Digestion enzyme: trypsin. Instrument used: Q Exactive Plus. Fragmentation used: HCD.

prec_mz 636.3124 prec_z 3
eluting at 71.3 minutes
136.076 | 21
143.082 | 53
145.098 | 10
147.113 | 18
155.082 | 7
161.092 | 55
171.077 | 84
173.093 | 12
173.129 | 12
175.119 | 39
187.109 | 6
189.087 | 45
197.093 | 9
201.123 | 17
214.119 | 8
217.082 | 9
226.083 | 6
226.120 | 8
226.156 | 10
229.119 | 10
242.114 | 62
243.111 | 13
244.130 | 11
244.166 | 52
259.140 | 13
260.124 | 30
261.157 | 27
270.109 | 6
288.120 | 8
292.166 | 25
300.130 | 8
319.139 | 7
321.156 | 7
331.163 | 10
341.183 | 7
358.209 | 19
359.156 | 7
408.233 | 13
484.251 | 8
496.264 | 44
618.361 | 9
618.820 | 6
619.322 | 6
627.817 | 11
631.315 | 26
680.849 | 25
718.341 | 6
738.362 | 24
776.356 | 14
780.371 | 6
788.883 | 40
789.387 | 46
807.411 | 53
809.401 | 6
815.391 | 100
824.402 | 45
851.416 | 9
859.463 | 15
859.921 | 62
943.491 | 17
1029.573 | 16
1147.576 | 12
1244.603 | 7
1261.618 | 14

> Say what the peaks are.
147.113  y(1)
244.166  y(2)
358.209  y(3)
244.130  y(4)++
718.341  y(7)
815.391  y(8)
943.491  y(9)
1147.576  y(11)
1261.618  y(12)
680.849  y(13)++
738.362  y(14)++
788.883  y(15)++
824.402  y(16)++
859.921  y(17)++
189.087  b(2)
260.124  b(3)
331.163  b(4)
226.156  y(2)-H2O
341.183  y(3)-NH3
1244.603  y(12)-NH3
780.371  y(15)-NH3++
851.416  y(17)-NH3++
171.077  b(2)-H2O
242.114  b(3)-H2O
161.092  a(2)
143.082  int. AA
145.098  int. TA-CO
155.082  int. TA-H2O
173.093  int. TA
214.119  int. VN
217.082  int. TD
270.109  int. ATD-H2O
288.120  int. ATD
319.139  int. NGF
359.156  int. AATD
789.387  y(15)++ iso1

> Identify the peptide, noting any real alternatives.
STAATDVNGFKPSGSENPK
Chance of being right: 0.99

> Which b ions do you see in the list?
b2, b3 and b4.

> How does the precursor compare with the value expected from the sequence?
The mass error is +4.5 ppm, as the calculated m/z is 636.3096.